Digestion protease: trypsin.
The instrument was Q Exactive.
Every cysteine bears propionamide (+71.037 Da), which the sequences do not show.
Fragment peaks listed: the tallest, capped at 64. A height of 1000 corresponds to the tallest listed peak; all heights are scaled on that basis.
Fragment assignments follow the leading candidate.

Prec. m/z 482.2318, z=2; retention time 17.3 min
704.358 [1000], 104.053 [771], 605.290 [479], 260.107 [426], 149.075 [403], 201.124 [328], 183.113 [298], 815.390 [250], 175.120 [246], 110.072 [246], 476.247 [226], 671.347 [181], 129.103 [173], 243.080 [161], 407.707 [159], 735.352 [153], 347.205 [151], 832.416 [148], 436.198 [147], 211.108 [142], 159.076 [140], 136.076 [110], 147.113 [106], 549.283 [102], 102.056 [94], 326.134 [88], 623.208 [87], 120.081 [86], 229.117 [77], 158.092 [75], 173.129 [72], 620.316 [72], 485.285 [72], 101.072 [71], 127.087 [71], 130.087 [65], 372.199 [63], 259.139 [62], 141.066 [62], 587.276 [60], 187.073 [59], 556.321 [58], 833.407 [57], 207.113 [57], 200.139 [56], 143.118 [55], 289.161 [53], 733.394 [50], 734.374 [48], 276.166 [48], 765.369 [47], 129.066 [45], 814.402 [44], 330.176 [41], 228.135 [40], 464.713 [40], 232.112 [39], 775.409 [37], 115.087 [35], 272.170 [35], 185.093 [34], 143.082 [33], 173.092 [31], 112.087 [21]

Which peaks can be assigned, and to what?
101.072,immonium Q
102.056,immonium E
104.053,immonium M
112.087,immonium R-NH3
158.092,y1-NH3
173.092,int. AT
175.120,y1
200.139,int. QV-CO
201.124,int. VE-CO
211.108,int. VE-H2O
228.135,int. QV
229.117,int. VE
232.112,a2
243.080,b2-NH3
259.139,y2-NH3
260.107,b2
276.166,y2
330.176,y3-NH3
347.205,y3
407.707,y7-H2O++
476.247,y4
587.276,y5-H2O
605.290,y5
704.358,y6
814.402,y7-H2O
815.390,y7-NH3
832.416,y7

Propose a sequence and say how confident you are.
1. MQVEEATR - 99%

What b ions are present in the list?
b2.

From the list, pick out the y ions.
y1, y2, y3, y4, y5, y6 and y7.

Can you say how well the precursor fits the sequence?
The error is -0.1 ppm, given a calculated m/z of 482.2318.